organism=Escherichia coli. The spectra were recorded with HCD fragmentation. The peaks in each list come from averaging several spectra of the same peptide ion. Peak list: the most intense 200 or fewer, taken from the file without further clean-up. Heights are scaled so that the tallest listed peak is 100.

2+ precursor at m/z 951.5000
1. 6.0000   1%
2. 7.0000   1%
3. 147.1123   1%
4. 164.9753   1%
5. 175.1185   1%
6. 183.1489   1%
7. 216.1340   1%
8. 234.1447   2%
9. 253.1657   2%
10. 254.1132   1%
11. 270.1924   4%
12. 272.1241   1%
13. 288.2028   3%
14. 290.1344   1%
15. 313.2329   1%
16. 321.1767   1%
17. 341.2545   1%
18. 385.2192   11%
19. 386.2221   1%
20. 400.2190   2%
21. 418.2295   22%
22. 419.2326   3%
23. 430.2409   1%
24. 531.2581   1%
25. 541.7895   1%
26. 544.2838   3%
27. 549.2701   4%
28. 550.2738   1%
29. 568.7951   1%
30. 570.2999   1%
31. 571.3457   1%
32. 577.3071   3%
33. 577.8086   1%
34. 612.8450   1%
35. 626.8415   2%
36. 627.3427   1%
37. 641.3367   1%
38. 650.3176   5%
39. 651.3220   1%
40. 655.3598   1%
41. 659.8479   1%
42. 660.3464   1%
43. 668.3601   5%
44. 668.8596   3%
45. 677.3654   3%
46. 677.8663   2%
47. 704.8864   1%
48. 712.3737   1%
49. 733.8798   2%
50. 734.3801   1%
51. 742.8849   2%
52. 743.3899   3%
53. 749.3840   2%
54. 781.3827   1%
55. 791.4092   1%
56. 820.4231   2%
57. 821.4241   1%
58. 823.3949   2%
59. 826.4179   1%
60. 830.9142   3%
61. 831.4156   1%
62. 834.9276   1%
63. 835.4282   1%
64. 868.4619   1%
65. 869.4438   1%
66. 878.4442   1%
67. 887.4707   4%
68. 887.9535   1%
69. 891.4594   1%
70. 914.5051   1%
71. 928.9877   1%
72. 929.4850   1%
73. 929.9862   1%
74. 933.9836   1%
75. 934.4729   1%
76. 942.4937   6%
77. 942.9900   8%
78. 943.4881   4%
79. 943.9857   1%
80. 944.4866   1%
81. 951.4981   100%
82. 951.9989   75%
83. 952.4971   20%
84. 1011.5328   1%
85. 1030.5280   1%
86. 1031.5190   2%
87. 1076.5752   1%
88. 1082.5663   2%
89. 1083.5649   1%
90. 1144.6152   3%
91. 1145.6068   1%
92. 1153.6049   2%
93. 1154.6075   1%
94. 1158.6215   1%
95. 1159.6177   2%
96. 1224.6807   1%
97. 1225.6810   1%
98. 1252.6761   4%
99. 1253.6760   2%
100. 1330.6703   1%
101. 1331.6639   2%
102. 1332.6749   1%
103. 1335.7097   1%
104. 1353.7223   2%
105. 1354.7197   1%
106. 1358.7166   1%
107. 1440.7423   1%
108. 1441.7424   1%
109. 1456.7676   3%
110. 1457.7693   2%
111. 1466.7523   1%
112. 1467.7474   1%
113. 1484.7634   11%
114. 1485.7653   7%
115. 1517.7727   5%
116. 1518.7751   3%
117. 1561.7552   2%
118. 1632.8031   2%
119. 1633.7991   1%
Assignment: KIVTEGDKSSVVN[Deamidated]NPTGR - 99%
Modifications: deamidation on N13
Molecular formula: C79H136N24O30
Intensity explained: 58%
Backbone bonds with an ion: 10 of 17
Protein: Stationary-phase-induced ribosome-associated protein (sra, P68191)
Protein's organism: Escherichia coli
Marked peaks: [(175.12, "y1"), (341.25, "b3"), (430.24, "y4"), (544.28, "y5"), (571.35, "b5"), (743.39, "b7"), (781.38, "y15^2"), (830.91, "y16^2"), (831.42, "y16^2 iso1"), (878.44, "y17-18^2"), (887.47, "y17^2"), (942.49, "precursor-18^2"), (942.99, "precursor-18^2 iso1"), (943.49, "precursor-18^2 iso2"), (943.99, "precursor-18^2 iso3"), (951.50, "precursor^2"), (952.00, "precursor^2 iso1"), (952.50, "precursor^2 iso2"), (1031.52, "y10"), (1144.62, "b11"), (1145.61, "b11 iso1"), (1159.62, "y11"), (1331.66, "y13"), (1332.67, "y13 iso1"), (1358.72, "b13"), (1561.76, "y15")]